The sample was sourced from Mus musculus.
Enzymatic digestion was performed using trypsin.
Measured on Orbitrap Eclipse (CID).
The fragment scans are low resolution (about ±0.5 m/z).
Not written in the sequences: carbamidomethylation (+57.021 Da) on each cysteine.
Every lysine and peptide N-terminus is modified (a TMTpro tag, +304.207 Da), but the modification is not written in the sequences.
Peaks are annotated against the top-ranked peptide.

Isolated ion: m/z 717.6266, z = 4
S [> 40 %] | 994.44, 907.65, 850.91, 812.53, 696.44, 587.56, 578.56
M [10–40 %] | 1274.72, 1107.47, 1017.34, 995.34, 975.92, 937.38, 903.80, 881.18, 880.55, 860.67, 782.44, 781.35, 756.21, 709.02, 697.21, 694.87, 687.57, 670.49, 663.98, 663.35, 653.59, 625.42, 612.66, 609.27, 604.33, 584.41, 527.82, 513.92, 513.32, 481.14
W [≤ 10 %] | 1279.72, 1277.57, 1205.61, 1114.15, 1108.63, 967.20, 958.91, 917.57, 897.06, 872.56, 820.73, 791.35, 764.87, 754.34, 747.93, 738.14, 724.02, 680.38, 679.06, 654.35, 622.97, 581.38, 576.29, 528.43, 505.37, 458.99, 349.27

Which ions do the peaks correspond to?
609.27: y5 | 680.38: y6 +A | 781.35: y7 +T | 880.55: y8 +V | 994.44: y9 +N | 1107.47: y10 +L | 622.97: y11 2+ +H | 764.87: y14 2+ +GNL | 850.91: y16 2+ +GD | 907.65: y17 2+ +L | 975.92: y18 2+ +H | 349.27: b4 2+ | 917.57: b6 +YG | 527.82: b7 2+ +H | 584.41: b8 2+ +L | 812.53: b13 2+ | 881.18: b14 2+ +H | 587.56: b14 3+ | 937.38: b15 2+ +L | 625.42: b15 3+ | 696.44: b17 3+ +NV | 820.73: b21 3+ | 513.32: a2 | 663.35: y6-NH3 or b16 3+ | 670.49: b10 2+ or y12-H2O 2+ | 782.44: y7 M+1 | 995.34: y9 M+1 | 1108.63: y10 M+1

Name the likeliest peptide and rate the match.
1. HVVGYGHLGDGNLHLNVTAEAFSR - confident, 99%

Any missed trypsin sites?
No, none.

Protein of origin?
D-2-hydroxyglutarate dehydrogenase, mitochondrial (D2hgdh, Q8CIM3), residues 442 to 465.

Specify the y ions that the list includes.
y5, y6, y7, y8, y9, y10, y11, y14, y16, y17 and y18.

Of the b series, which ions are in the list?
b4, b6, b7, b8, b13, b14, b15, b17 and b21.